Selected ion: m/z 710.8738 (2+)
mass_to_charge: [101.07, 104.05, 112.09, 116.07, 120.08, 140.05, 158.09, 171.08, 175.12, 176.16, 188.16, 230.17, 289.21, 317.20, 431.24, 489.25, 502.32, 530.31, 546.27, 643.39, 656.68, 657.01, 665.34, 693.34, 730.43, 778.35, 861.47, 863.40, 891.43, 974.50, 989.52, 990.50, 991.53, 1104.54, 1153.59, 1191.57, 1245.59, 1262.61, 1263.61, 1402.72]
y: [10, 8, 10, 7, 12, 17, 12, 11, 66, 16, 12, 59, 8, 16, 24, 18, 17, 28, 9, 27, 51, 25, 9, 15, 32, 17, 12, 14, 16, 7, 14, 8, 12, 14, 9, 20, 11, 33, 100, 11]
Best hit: [+229.1629]-SNVLSMQQER (99%)
Modified residues: a TMT 6/10/11-plex tag on the N-terminus | Calculated monoisotopic mass: 1419.7343 Da | Intensity explained: 49% | Bonds covered: 8 of 9
Marked peaks:
y1: 175.12
y6: 778.35
y7: 891.43
y8: 990.50
y9: 1104.54
b1: 317.20
b2: 431.24
b3: 530.31
b4: 643.39
b5: 730.43
b6: 861.47
b7: 989.52
y1-NH3: 158.09
a1: 289.21
a3: 502.32
imm(Q): 101.07
imm(M): 104.05
imm(R-NH3): 112.09
intact tag: 230.17

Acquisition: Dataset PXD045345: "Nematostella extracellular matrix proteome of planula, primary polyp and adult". Taxonomy: Nematostella vectensis. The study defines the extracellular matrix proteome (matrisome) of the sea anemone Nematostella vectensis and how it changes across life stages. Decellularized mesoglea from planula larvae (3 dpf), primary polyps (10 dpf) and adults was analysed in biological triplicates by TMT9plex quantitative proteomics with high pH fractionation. Experimental condition: material: decellularized mesoglea (extracellular matrix). The enzyme used for digestion was trypsin. Tandem mass spectra were obtained on Q Exactive.